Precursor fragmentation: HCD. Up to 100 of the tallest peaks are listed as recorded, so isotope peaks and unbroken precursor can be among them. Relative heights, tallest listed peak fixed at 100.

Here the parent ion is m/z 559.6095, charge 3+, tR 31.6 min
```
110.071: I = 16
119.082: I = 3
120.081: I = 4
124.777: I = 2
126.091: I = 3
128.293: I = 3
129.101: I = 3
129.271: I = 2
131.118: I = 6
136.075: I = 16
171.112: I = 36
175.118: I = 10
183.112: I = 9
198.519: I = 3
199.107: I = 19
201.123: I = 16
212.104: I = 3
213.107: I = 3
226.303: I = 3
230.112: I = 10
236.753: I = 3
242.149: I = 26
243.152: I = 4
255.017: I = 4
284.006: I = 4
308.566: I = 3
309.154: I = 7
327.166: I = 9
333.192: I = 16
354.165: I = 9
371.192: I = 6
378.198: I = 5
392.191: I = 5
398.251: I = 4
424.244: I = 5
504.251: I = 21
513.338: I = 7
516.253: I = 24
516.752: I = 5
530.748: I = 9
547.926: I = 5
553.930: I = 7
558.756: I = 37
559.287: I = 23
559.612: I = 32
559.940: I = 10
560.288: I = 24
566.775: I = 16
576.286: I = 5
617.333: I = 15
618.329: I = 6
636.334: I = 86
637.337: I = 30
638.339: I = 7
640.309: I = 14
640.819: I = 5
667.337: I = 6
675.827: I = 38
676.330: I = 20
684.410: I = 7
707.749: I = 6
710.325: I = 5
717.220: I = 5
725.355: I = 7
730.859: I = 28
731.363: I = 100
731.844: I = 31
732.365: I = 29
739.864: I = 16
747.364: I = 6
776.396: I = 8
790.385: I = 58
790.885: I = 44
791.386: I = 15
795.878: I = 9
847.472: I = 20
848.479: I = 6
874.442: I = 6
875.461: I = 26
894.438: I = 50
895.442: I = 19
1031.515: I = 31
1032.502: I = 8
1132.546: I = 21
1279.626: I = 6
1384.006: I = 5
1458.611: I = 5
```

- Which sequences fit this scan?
  PTQAFTHYNINQSR, probability 0.99

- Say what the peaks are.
  Imm-H = 110.071 | Imm-F = 120.081 | Imm-Y = 136.075 | a2+ = 171.112 | y1+ = 175.118 | b2+ = 199.107 | internal-TQ-H2O = 212.104 | internal-TQ = 230.112 | b3-H2O+ = 309.154 | b3+ = 327.166 | b7++ = 392.191 | y4+ = 504.251 | y8++ = 516.253 | y8++ isotope = 516.752 | b9++ = 530.748 | parent-NH3+++ = 553.930 | parent+++ = 559.612 | y9++ = 566.775 | y5+ = 617.333 | y10++ = 640.309 | y11++ = 675.827 | y11++ isotope = 676.330 | y12-H2O++ = 730.859 | y12++ = 739.864 | y13++ = 790.385 | y13++ isotope = 790.885 | y13++ 2nd isotope = 791.386 | y7+ = 894.438 | y7+ isotope = 895.442 | y9+ = 1132.546 | y10+ = 1279.626

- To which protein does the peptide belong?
  Metallophosphoesterase MPPED2 (MPPED2, Q15777), residues 22 to 35.

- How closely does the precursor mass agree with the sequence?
  Taking 559.6095 as the calculated m/z, the error equals 0.0 ppm.